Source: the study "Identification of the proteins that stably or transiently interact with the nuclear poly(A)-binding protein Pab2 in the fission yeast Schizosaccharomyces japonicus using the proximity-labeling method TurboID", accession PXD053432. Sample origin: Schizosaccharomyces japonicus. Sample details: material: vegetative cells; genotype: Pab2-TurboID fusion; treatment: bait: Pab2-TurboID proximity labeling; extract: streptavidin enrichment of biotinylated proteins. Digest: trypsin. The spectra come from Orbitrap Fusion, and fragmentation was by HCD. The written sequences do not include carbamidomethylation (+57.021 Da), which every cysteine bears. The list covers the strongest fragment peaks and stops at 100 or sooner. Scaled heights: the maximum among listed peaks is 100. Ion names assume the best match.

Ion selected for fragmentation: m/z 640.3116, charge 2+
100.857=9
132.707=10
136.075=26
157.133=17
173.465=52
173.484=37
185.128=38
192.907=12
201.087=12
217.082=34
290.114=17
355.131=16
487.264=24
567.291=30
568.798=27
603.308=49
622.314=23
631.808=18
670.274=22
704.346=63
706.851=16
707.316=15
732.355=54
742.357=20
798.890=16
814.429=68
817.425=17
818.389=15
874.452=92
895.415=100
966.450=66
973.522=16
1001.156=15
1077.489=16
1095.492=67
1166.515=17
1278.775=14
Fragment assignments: 603.308 -> y5 | 732.355 -> y6 | 895.415 -> y7 | 966.450 -> y8 | 1095.492 -> y9 | 185.128 -> b2 | 1077.489 -> y9-18 | 157.133 -> a2 | 201.087 -> internal-AE | 136.075 -> imm Y
Possible identities:
- LAEAYEGEEIR | near certain
PTMs: none; Molecular formula: C55H86N14O21; Monoisotopic mass: 1278.6092 Da; Explained intensity: 38%; Bond coverage: 5 of 10; From protein: Methylthioribose-1-phosphate isomerase (mri1, B6K4Q2); Residues: 102-112; Species: Schizosaccharomyces japonicus; Precursor neutral mass: 1278.609 Da
Further peaks fit a co-eluting peptide: GSYVGIHSTGFR [z=2] - 567.291 -> y5 | 704.346 -> y6 | 817.425 -> y7 | 874.452 -> y8 | 973.522 -> y9